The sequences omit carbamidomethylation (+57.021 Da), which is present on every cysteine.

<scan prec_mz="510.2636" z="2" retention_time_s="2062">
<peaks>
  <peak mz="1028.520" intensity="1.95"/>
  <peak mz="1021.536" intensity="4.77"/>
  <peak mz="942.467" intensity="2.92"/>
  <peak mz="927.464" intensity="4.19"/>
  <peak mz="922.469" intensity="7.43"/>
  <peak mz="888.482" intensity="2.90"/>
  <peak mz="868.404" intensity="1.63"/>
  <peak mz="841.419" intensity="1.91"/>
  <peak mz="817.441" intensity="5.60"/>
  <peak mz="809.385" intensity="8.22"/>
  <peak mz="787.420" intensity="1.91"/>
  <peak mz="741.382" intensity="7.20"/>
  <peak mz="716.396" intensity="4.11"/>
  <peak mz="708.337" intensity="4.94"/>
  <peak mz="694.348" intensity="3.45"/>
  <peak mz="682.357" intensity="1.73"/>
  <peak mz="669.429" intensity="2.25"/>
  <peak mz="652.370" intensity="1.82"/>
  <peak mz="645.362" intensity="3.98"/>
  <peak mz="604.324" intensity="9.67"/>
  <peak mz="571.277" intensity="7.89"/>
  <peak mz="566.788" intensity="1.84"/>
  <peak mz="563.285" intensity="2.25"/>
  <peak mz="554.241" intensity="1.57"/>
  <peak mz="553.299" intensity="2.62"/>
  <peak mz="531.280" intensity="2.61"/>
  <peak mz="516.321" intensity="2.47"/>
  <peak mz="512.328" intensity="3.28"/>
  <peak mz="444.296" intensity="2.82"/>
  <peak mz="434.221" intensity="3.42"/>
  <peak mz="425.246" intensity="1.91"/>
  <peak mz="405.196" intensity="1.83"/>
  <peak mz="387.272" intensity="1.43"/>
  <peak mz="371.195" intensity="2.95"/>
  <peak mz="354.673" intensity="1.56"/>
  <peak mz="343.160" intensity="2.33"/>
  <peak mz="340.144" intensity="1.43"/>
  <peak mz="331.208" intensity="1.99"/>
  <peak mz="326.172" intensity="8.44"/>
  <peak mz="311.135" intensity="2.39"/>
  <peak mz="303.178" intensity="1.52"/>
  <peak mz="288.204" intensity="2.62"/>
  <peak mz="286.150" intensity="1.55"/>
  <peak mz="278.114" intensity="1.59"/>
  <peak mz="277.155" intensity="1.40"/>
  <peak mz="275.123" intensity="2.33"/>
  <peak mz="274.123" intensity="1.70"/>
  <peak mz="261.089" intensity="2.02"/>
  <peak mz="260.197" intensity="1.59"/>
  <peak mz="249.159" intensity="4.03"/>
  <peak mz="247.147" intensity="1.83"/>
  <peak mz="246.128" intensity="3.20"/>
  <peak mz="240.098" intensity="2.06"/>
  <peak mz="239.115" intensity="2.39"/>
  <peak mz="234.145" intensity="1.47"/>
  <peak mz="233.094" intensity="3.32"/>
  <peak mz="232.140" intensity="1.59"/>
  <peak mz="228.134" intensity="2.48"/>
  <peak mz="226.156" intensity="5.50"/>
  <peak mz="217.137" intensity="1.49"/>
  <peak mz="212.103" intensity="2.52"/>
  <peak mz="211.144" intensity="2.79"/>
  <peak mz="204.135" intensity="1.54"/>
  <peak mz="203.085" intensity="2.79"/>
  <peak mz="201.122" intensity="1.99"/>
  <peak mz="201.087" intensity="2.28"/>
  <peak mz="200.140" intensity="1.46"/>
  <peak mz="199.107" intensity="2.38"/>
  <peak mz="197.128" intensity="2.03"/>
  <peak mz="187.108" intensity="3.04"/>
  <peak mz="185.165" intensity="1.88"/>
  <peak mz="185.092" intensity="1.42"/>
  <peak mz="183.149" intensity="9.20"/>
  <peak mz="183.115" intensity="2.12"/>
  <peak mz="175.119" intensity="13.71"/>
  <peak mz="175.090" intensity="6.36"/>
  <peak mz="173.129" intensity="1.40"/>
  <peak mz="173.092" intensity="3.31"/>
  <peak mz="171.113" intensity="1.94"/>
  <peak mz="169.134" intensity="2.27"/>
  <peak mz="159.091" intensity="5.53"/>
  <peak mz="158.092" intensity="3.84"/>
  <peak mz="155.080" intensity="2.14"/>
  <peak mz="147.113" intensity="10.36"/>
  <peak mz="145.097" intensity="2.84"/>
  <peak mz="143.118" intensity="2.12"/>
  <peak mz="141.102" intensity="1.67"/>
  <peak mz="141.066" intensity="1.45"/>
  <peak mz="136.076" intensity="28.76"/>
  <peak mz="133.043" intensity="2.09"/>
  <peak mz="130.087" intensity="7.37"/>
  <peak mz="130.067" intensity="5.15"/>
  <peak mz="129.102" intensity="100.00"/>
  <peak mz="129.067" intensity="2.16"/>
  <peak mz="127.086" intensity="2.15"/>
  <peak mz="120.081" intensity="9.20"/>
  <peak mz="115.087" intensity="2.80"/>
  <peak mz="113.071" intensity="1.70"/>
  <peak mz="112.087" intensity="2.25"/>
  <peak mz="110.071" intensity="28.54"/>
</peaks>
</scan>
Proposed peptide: MATAEEIVR 0.90
Chemical formula: C42H74N12O15S | Monoisotopic mass: 1018.5117 Da | Precursor error: +0.9 ppm | Explained intensity: 10% | Cleavages seen: 7 of 8 | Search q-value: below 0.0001 | Organism: Oryctolagus cuniculus | Neutral mass: 1018.513 Da | Residues whose order the peaks leave open: I7-V8
What each peak is: 112.087: immonium R-NH3, 158.092: y1-NH3, 175.090: a2, 175.119: y1, 203.085: b2, 387.272: y3, 516.321: y4, 645.362: y5, 716.396: y6, 817.441: y7, 888.482: y8
Probable second peptide in the scan: LKPKPIDVQVITHHMQR [z=4] - 303.178: y2, 434.221: y3, 571.277: y4, 708.337: y5, 809.385: y6, 922.469: y7, 1021.536: y8

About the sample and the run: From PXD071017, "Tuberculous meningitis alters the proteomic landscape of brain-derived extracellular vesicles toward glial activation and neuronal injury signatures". The origin of the sample is Oryctolagus cuniculus. Recorded for this sample: material: brain-derived extracellular vesicles. Protease: trypsin. Analysis was carried out on Orbitrap Exploris 240.